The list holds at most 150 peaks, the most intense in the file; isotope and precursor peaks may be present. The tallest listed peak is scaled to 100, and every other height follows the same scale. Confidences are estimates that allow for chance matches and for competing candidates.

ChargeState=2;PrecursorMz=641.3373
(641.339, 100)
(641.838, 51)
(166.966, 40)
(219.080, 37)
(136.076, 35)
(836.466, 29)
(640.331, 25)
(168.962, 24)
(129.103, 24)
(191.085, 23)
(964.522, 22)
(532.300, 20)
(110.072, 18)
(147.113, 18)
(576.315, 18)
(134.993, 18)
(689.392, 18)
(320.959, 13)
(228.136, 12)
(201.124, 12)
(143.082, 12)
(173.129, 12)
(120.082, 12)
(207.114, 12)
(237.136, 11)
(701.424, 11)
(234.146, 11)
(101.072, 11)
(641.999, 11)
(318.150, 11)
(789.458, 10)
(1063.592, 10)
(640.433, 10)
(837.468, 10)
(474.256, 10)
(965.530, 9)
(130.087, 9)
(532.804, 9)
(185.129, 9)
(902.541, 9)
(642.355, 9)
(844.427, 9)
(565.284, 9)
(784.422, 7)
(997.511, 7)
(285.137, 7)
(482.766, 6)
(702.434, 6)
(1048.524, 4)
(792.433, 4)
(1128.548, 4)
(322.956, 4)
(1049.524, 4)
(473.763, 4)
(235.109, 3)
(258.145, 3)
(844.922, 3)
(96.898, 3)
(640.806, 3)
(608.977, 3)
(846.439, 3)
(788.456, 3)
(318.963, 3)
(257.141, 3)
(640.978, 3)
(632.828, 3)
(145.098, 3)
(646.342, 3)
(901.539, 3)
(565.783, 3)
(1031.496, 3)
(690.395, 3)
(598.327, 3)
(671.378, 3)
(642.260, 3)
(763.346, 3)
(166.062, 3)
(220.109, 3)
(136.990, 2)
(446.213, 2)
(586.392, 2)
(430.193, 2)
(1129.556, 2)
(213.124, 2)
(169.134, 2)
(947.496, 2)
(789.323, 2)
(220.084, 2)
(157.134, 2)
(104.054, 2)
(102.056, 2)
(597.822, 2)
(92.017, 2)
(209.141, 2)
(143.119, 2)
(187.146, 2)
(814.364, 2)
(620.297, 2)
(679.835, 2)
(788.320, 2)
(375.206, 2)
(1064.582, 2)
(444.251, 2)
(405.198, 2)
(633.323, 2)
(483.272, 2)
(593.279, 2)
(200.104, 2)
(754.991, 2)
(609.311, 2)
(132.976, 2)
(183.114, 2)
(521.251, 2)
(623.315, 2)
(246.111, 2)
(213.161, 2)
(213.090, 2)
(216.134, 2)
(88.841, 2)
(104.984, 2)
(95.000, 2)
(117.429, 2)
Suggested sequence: SMVQFIGRESK
Match probability: 0.99
Mods: none; Molecular formula: C55H92N16O17S; Share of listed intensity explained: 52%; Bond coverage: 8 of 10; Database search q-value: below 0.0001; From protein: Mitochondrial carrier homolog 2 (Mtch2, Q791V5); Taxon: Mus musculus; Observed mass: 1280.660 Da; Residues whose order the peaks leave open: G7-E9
Marked peaks: 641.339 = precursor++ | 641.838 = precursor++ isotope | 219.080 = b2 | 836.466 = y7 | 129.103 = y1-H2O | 191.085 = a2 | 964.522 = y8 | 532.300 = y9++ | 147.113 = y1 | 576.315 = y5 | 689.392 = y6 | 120.082 = immonium F | 234.146 = y2 | 101.072 = immonium Q | 318.150 = b3 | 1063.592 = y9 | 837.468 = y7 isotope | 474.256 = y8-NH3++ | 965.530 = y8 isotope | 130.087 = y1-NH3 | 532.804 = y9++ isotope | 565.284 = a5 | 482.766 = y8++ | 1048.524 = b9 | 1049.524 = b9 isotope | 473.763 = y8-H2O++ | 632.828 = precursor-NH3++ | 1031.496 = b9-NH3 | 690.395 = y6 isotope | 598.327 = y10++ isotope | 671.378 = y6-H2O | 446.213 = b4 | 947.496 = y8-NH3 | 220.084 = b2 isotope | 104.054 = immonium M | 102.056 = immonium E | 597.822 = y10++ | 375.206 = int(VQF) | 483.272 = y8++ isotope | 593.279 = b5 | 216.134 = y2-H2O

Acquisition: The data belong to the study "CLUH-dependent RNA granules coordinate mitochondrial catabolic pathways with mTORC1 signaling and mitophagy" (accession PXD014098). Taxonomy: Mus musculus. Sample conditions: material: primary hepatocytes; genotype: liver-specific Cluh knockout. Digestion enzyme: trypsin. Acquisition: HCD on Q Exactive.